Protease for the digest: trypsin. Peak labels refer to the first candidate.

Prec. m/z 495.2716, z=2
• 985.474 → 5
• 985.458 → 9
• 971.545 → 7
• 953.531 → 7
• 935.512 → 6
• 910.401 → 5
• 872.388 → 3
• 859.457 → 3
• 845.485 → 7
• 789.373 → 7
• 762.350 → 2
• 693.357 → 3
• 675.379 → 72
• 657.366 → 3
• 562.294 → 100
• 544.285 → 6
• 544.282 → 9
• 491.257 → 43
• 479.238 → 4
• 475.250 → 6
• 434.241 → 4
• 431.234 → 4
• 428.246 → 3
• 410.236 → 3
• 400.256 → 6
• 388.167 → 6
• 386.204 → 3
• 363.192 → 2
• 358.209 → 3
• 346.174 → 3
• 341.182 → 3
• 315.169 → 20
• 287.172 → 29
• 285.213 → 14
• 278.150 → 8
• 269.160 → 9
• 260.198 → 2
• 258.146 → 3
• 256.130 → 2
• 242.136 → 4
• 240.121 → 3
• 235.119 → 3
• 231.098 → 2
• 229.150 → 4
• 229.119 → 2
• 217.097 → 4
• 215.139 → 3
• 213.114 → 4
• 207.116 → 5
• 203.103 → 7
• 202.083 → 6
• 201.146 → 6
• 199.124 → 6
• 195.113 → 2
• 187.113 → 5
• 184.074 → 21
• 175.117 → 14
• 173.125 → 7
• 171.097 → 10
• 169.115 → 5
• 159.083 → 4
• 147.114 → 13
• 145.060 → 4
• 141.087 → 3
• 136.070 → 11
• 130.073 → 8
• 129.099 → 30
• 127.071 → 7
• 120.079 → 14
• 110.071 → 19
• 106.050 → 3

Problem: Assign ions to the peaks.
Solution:
y6 562.29
y7 675.38
y5 491.26
a4 287.17
b3-18 184.07
b4 315.17
y1 175.12
y9 845.49
b3 202.08
y6-18 544.29
a5 400.26
y4 434.24
b2 145.06
int SGL 258.15
b5 428.25
y3-17 346.17
b5-18 410.24
y7-18 657.37
y3 363.19

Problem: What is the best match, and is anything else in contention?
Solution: GSGLIAGATSR (confident, 99%)

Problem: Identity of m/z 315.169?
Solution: m/z 315.169 represents b4, namely the first 4 residues (GSGL), charge 1+.

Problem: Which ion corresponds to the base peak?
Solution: It is y6 at m/z 562.294: the last 6 residues (AGATSR), charge 1+.

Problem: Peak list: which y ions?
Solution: y1, y3, y4, y5, y6, y7 and y9.